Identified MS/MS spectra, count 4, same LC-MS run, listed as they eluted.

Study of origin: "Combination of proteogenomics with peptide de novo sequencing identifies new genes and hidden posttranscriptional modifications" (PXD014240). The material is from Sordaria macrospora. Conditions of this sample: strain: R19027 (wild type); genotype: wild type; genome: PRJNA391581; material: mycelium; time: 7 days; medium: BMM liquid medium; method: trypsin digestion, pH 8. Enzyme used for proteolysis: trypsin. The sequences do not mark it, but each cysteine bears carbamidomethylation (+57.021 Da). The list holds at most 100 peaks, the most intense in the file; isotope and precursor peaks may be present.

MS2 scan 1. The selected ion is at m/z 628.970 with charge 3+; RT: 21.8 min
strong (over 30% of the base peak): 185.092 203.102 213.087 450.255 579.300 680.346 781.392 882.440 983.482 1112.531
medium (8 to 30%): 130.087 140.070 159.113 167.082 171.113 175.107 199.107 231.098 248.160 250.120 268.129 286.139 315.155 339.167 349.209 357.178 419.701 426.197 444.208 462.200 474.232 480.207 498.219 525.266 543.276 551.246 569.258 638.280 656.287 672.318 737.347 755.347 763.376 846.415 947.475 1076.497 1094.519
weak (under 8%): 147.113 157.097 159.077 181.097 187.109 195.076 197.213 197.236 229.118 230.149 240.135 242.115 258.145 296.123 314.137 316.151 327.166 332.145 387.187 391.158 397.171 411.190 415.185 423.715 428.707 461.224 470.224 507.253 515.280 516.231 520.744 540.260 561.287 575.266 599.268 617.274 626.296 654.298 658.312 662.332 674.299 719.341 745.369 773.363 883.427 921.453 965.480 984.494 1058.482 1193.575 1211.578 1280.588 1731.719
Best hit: ETPTSASVETTTTETTTK (0.98)
Monoisotopic mass: 1883.8848 Da
Bonds covered: 13 of 17
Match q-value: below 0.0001
Protein match: RanBD1 domain-containing protein (SMACR_01674, A0A8S9A463)
Annotated peaks: 147.11 -> y1, 248.16 -> y2, 349.21 -> y3, 175.11 -> y3(2+), 450.26 -> y4, 579.30 -> y5, 680.35 -> y6, 781.39 -> y7, 882.44 -> y8, 983.48 -> y9, 1112.53 -> y10, 231.10 -> b2, 516.23 -> b5, 674.30 -> b7, 773.36 -> b8, 130.09 -> y1-17, 230.15 -> y2-18, 561.29 -> y5-18, 662.33 -> y6-18, 763.38 -> y7-18, 965.48 -> y9-18, 1094.52 -> y10-18, 1193.58 -> y11-18, 213.09 -> b2-18, 411.19 -> b4-18, 498.22 -> b5-18, 569.26 -> b6-18, 656.29 -> b7-18, 755.35 -> b8-18, 203.10 -> a2, 745.37 -> a8, 159.08 -> int. SA, 159.11 -> int. SV-28, 171.11 -> int. TP-28, 181.10 -> int. TP-18, 187.11 -> int. SV, 199.11 -> int. TP, 229.12 -> int. VE, 240.14 -> int. ASV-18, 258.15 -> int. ASV, 268.13 -> int. PTS-18, 286.14 -> int. PTS, 314.14 -> int. ETT-18, 316.15 -> int. SVE, 332.15 -> int. ETT, 357.18 -> int. PTSA, 387.19 -> int. TPTS, 444.21 -> int. PTSAS, 543.28 -> int. PTSASV

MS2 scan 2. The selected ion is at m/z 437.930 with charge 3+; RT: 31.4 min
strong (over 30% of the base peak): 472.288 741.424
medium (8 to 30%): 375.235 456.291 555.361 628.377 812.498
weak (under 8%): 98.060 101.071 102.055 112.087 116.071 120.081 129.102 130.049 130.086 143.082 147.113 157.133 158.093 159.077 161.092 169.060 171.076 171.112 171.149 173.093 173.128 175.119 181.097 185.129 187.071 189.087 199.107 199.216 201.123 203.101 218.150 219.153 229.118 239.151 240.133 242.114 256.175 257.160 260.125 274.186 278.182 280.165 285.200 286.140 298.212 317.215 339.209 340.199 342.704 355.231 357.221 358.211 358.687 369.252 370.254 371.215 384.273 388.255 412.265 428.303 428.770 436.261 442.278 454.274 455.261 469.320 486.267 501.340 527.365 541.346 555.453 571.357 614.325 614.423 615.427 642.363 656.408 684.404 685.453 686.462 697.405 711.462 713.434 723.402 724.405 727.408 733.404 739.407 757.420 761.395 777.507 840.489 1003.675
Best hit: RVTVVEGVPTVR (0.99)
Monoisotopic mass: 1310.7670 Da
Bonds covered: 10 of 11
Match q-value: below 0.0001
Protein match: C3H1-type domain-containing protein (SMACR_07226, A0A8S8ZRD7)
Annotated peaks: 175.12 -> y1, 274.19 -> y2, 375.24 -> y3, 472.29 -> y4, 571.36 -> y5, 628.38 -> y6, 757.42 -> y7, 256.18 -> b2, 357.22 -> b3, 456.29 -> b4, 555.36 -> b5, 278.18 -> b5(2+), 684.40 -> b6, 342.70 -> b6(2+), 741.42 -> b7, 371.22 -> b7(2+), 840.49 -> b8, 158.09 -> y1-17, 257.16 -> y2-17, 358.21 -> y3-17, 454.27 -> y4-18, 455.26 -> y4-17, 739.41 -> y7-18, 239.15 -> b2-17, 120.08 -> b2-17(2+), 339.21 -> b3-18, 340.20 -> b3-17, 527.37 -> a5, 656.41 -> a6, 713.43 -> a7, 812.50 -> a8, 159.08 -> int. EG-28, 169.06 -> int. EG-18, 171.11 -> int. PT-28, 173.13 -> int. VT-28, 181.10 -> int. PT-18, 187.07 -> int. EG, 199.11 -> int. PT, 201.12 -> int. VT, 229.12 -> int. VE, 286.14 -> int. VEG, 102.06 -> immonium E, 112.09 -> immonium R-17
Probable second peptide in the scan: STAILAVAK/2 at m/z 437.27, with 147.11 -> y1, 189.09 -> b2, 218.15 -> y2, 260.13 -> b3, 317.22 -> y3, 388.26 -> y4, 501.34 -> y5, 614.42 -> y6

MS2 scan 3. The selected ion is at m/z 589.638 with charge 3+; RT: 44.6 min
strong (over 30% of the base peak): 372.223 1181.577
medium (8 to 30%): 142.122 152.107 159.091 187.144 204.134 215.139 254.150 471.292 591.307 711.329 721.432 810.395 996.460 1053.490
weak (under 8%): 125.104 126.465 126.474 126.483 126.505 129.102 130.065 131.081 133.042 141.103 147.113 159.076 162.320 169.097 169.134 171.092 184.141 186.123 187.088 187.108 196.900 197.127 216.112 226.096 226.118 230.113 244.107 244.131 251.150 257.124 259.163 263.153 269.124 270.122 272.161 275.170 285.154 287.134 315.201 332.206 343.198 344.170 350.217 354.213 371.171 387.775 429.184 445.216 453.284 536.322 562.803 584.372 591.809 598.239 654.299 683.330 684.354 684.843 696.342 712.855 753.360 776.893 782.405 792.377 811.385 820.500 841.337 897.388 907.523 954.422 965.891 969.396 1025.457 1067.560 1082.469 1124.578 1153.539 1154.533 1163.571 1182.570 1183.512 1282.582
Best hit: LTGAGWGGCSVHLVPAGK (0.99)
Monoisotopic mass: 1765.8934 Da
Bonds covered: 16 of 17
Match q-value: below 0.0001
Protein match: Galactokinase (SMACR_03772, A0A8S8ZGU7)
Annotated peaks: 147.11 -> y1, 204.13 -> y2, 275.17 -> y3, 372.22 -> y4, 471.29 -> y5, 584.37 -> y6, 721.43 -> y7, 820.50 -> y8, 907.52 -> y9, 1067.56 -> y10, 1124.58 -> y11, 562.80 -> y11(2+), 591.31 -> y12(2+), 684.35 -> y13(2+), 712.86 -> y14(2+), 776.89 -> y16(2+), 215.14 -> b2, 272.16 -> b3, 343.20 -> b4, 1183.51 -> b12, 782.41 -> b16(2+), 129.10 -> y1-18, 186.12 -> y2-18, 187.11 -> y2-17, 354.21 -> y4-18, 197.13 -> b2-18, 254.15 -> b3-18, 187.14 -> a2, 315.20 -> a4, 131.08 -> int. TG-28, 141.10 -> int. PA-28, 159.08 -> int. TG, 169.10 -> int. PA, 216.11 -> int. GW-28, 226.12 -> int. PAG, 230.11 -> int. TGA, 244.11 -> int. GW, 251.15 -> int. HL, 287.13 -> int. TGAG, 350.22 -> int. VHL, 133.04 -> immonium C(cam), 159.09 -> immonium W, 591.81 -> y12(2+)+i

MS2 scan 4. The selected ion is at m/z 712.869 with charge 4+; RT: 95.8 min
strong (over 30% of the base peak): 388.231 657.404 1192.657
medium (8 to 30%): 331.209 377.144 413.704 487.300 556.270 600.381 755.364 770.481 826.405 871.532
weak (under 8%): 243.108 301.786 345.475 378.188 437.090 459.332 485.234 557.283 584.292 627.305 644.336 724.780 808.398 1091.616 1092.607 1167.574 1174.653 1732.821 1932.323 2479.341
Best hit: SPTQAAAQAAGNVNDFITGYTLGLVGGVR (0.99)
Monoisotopic mass: 2847.4515 Da
Bonds covered: 15 of 28
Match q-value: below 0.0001
Protein match: choline-phosphate cytidylyltransferase (SMACR_06307, A0A8S8ZWH1)
Annotated peaks: 331.21 -> y3, 388.23 -> y4, 487.30 -> y5, 600.38 -> y6, 657.40 -> y7, 770.48 -> y8, 871.53 -> y9, 1091.62 -> y11, 1192.66 -> y12, 485.23 -> b5, 556.27 -> b6, 627.31 -> b7, 755.36 -> b8, 826.41 -> b9, 1167.57 -> b13, 1174.65 -> y12-18, 808.40 -> b9-18, 243.11 -> int. AGN, 377.14 -> int. NDF